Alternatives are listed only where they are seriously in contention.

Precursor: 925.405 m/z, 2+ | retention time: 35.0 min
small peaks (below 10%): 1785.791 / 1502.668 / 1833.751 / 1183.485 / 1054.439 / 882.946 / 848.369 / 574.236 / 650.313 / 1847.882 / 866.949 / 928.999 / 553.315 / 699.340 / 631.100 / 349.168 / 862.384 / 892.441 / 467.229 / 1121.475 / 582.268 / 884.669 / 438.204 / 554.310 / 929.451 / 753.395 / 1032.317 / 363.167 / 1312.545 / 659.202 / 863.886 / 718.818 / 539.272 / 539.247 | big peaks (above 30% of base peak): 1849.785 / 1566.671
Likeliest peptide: GPEPSAQEQM[Oxidation]EGMLC[Propionamide]R 90%
Mods: oxidation on M10 and propionamide on C15
Elemental formula: C73H120N22O28S3
Intensity explained: 76%
Bonds covered: 7 of 15
From protein: Spectrin beta chain, non-erythrocytic 2 (SPTBN2, O15020)
Measured neutral mass: 1848.795 Da
Order taken from the database: G1-P2, P4-A6, Q9-E11, G12-L14, C15-R16
Ions assigned: [(349.168, "y2"), (363.167, "b4-H2O"), (539.247, "b6"), (650.313, "y5"), (848.369, "y14++"), (1054.439, "y8"), (1183.485, "y9"), (1502.668, "y13-CH4SO"), (1566.671, "y13"), (1849.785, "precursor")]

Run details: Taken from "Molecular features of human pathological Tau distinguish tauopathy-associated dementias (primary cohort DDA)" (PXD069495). Species of origin: Homo sapiens. Experimental condition: material: cerebral cortex; clinical group: Alzheimer disease; extract: sarkosyl-insoluble fraction. enzyme=trypsin. Mass spectrometer: timsTOF Pro.